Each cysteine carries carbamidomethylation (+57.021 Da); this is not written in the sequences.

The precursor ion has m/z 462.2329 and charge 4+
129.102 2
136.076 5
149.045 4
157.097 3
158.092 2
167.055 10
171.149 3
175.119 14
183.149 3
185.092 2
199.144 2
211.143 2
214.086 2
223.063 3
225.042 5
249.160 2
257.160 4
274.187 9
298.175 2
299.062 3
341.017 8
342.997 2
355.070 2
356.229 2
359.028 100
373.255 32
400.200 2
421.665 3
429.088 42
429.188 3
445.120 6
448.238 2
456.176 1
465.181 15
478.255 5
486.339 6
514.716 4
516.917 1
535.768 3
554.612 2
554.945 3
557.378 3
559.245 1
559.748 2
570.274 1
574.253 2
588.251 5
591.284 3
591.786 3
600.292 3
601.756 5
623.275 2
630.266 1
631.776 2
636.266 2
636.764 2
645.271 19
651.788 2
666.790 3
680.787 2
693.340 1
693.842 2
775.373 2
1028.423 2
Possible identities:
#1 SPLYSVEDVFNAIVVR plus a calcium ion in place of two protons (+37.947 Da), site not determined, fairly high
Species: Acetivibrio thermocellus
What each peak is:
175.12  y1
274.19  y2
373.26  y3
486.34  y4
557.38  y5
535.77  y9++
600.29  y10++
693.34  y12++
185.09  b2
298.18  b3
1028.42  b9
158.09  y1-NH3
257.16  y2-NH3
356.23  y3-NH3
591.28  y10-H2O++
157.10  a2
136.08  immonium Y
591.79  y10-H2O++ isotope
693.84  y12++ isotope

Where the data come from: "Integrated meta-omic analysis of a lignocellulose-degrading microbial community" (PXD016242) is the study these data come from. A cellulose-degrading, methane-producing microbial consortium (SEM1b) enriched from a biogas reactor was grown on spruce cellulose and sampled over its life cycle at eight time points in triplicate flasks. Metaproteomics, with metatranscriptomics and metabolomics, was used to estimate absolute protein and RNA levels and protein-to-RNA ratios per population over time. Recorded for this sample: organism: SEM1b microbial consortium (Ruminiclostridium thermocellum, Coprothermobacter proteolyticus, Methanothermobacter thermautotrophicus and others); material: cells from culture; medium: spruce cellulose medium; time: 13 h. The proteins were cleaved with trypsin. The instrument in this experiment was Q Exactive; ions were fragmented by HCD.